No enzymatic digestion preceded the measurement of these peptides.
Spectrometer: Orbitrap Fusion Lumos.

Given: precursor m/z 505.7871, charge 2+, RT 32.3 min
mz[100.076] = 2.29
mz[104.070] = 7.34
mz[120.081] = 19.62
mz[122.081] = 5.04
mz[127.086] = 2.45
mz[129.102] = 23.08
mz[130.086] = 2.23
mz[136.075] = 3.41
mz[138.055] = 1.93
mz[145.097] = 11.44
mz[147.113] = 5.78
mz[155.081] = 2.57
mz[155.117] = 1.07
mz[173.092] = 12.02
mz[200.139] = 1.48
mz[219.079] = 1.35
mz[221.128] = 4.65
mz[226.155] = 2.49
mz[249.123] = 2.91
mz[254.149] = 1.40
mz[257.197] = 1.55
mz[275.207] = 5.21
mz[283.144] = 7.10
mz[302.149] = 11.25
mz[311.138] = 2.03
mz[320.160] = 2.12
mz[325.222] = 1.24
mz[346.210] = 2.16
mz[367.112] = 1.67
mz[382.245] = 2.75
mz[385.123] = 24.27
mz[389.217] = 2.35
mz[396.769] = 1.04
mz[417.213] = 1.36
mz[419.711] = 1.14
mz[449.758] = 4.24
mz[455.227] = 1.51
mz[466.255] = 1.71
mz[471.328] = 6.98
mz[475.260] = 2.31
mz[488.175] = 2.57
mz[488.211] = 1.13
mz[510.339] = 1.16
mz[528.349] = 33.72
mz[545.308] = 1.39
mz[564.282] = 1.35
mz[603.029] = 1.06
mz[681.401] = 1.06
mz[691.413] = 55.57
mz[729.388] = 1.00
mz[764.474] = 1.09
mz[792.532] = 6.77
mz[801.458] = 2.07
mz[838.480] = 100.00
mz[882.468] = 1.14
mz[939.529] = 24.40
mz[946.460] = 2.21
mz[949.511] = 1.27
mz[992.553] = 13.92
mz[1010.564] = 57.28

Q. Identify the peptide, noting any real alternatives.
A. ATFYGPVKK
ID confidence: 0.99
Other possibilities: none

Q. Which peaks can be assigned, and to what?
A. {"immonium F": 120.081, "y1-H2O": 129.102, "y1-NH3": 130.086, "immonium Y": 136.075, "a2": 145.097, "y1": 147.113, "b2-H2O": 155.081, "b2": 173.092, "internal TF-CO": 221.128, "internal TF": 249.123, "internal GPV": 254.149, "y2-H2O": 257.197, "y2": 275.207, "internal FY-CO": 283.144, "b3-H2O": 302.149, "internal FY": 311.138, "b3": 320.160, "internal PVK": 325.222, "y6 2+": 346.210, "internal GPVK": 382.245, "internal YGPV": 417.213, "y4": 471.328, "y5": 528.349, "y6": 691.413, "y7": 838.480, "y8": 939.529, "precursor": 1010.564}